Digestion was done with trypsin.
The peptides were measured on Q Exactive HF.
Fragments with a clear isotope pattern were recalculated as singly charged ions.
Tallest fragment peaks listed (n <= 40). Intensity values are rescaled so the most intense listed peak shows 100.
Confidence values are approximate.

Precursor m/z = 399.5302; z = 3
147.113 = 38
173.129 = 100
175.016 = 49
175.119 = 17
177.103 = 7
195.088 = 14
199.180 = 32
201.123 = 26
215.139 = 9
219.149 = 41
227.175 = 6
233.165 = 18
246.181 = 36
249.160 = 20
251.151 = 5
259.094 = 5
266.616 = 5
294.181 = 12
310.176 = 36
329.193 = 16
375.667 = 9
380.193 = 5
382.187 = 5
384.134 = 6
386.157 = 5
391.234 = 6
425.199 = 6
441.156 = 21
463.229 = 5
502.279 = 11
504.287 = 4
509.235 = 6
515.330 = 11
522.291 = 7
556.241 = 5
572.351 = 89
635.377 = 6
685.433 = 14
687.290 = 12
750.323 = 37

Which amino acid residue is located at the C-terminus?
Lysine (K).

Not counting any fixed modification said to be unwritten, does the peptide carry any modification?
No, there is none to report.

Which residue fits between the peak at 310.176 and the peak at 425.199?
The step is 115.023; aspartate (D) has residue mass 115.027 and matches it.

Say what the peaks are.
{"147.113": "y1 +K", "310.176": "y2 +Y", "425.199": "y3 +D", "556.241": "y4 +M", "750.323": "y6 +GH", "375.667": "y6(2+)", "201.123": "b2 +SL", "504.287": "b5 +FVG", "173.129": "a2", "384.134": "int. HMD", "441.156": "int. GHMD"}

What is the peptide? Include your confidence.
SLFVGHMDYK
P(correct): 99%
Other candidates: none close

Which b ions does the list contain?
b2 and b5.

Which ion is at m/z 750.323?
m/z: 750.323 | Ion: y6 | Description: the last 6 residues (GHMDYK), charge 1+

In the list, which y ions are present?
y1, y2, y3, y4 and y6.

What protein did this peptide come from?
GTP-binding protein 4 (Gtpbp4, Q99ME9), residues 204 to 213.